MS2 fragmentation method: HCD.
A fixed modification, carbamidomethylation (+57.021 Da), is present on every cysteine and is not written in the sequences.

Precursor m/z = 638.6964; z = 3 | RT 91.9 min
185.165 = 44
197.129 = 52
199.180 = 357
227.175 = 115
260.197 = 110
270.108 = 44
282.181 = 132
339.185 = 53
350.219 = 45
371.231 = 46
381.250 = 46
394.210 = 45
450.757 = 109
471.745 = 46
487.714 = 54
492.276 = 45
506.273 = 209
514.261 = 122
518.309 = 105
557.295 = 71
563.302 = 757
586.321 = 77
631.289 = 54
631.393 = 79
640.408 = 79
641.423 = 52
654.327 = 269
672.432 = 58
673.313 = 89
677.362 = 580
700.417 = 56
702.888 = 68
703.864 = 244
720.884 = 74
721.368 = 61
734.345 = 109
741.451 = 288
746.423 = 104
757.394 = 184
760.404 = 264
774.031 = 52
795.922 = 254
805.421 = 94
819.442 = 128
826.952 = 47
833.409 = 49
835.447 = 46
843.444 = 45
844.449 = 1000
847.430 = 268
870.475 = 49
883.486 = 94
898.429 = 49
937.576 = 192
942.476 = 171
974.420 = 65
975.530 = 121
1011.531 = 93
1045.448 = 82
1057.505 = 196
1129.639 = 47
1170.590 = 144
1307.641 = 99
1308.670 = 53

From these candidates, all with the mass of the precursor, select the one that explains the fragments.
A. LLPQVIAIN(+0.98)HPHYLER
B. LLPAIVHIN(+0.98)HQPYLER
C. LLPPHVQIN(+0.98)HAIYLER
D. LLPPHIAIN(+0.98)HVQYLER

Chosen: B (LLPAIVHIN(+0.98)HQPYLER).

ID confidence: 99%
Peak assignments:
ion	m/z
a2	199.18
b2	227.18
int(LPA)	282.18
y5^2	339.19
int(IVH)	350.22
int(PAIV)	381.25
y6-18^2	394.21
y7^2	471.75
int(PAIVH)	518.31
y14^3	563.30
int(PAIVHI)	631.39
y10^2	654.33
y5	677.36
y11^2	703.86
y12^2	760.40
y13^2	795.92
y6	805.42
y14-18^2	835.45
y14^2	844.45
b15^2	870.48
y7	942.48
y8	1057.51
y9	1170.59
y10	1307.64